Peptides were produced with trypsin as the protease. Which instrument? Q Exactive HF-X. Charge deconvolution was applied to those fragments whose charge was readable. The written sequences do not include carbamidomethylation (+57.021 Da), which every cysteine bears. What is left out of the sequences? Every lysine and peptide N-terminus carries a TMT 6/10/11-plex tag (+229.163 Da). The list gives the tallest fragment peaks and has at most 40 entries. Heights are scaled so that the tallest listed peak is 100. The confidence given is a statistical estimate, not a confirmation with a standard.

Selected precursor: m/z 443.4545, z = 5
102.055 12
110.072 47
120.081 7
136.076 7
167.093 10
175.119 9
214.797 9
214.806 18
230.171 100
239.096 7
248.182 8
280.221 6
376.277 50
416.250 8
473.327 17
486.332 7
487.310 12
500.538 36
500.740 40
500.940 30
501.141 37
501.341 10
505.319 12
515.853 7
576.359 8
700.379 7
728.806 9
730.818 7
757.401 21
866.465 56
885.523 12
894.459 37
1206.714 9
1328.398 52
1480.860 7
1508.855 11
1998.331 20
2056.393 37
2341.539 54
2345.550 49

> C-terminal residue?
Lysine (K)

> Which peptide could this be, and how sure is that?
WFHGHLSGKEAEK
Probability correct: 99%

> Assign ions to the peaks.
102.055: imm(E)
110.072: imm(H)
120.081: imm(F)
230.171: intact tag
376.277: y1+
416.250: b1+
487.310: y2-H2O+
505.319: y2+
576.359: y3+
700.379: b3+
757.401: b4+
866.465: a5+
894.459: b5+
1206.714: y7+
1480.860: a9+
1508.855: b9+